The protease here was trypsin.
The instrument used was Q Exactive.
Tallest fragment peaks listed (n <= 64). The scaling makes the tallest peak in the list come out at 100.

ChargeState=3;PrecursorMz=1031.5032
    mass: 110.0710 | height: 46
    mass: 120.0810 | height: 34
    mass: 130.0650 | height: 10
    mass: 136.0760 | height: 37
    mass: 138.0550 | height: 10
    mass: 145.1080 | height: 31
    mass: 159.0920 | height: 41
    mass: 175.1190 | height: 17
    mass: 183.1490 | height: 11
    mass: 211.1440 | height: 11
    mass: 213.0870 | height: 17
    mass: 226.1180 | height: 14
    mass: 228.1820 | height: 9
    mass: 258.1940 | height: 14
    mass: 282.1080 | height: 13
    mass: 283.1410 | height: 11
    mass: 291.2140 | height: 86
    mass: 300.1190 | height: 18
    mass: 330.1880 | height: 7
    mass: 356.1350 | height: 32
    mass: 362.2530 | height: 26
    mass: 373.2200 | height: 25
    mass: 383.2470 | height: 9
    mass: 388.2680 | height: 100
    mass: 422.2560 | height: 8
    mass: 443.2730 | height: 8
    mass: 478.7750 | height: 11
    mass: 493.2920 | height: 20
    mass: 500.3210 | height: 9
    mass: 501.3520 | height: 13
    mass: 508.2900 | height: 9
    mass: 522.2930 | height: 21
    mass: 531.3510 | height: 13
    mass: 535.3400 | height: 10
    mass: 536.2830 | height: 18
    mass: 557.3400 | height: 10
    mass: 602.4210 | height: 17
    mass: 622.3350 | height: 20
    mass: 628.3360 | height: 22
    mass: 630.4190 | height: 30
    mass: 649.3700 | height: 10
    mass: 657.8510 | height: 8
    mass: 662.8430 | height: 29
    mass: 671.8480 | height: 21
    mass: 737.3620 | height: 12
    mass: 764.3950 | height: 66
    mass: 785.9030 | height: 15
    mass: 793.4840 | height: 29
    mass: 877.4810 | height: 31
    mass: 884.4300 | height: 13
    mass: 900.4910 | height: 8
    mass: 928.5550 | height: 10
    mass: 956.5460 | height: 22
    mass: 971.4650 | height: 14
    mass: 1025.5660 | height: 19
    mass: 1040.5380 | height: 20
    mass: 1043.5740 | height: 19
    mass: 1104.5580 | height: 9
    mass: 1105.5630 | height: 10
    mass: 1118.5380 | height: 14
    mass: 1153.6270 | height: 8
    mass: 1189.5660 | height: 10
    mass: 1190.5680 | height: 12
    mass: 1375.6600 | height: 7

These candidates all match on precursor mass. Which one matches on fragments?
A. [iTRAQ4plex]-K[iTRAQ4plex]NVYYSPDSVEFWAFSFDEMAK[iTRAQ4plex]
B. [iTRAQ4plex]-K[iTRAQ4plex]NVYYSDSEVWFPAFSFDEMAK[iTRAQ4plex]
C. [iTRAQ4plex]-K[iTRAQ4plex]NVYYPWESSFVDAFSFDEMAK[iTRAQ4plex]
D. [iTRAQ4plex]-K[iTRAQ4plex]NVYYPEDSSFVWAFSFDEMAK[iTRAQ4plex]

Option: A; peptide: [iTRAQ4plex]-K[iTRAQ4plex]NVYYSPDSVEFWAFSFDEMAK[iTRAQ4plex].

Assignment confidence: very high
Fragment assignments:
291.2140 y1
362.2530 y2
493.2920 y3
622.3350 y4
737.3620 y5
884.4300 y6
971.4650 y7
1118.5380 y8
1189.5660 y9
1375.6600 y10
531.3510 b2
630.4190 b3
793.4840 b4
956.5460 b5
478.7750 b5++
1043.5740 b6
522.2930 b6++
628.3360 b8++
671.8480 b9++
785.9030 b11++
1025.5660 b6-H2O
662.8430 b9-H2O++
602.4210 a3
928.5550 a5
213.0870 internal PD
282.1080 internal SPD-H2O
300.1190 internal SPD
120.0810 F immonium
136.0760 Y immonium
159.0920 W immonium
145.1080 whole tag
1190.5680 y9 isotope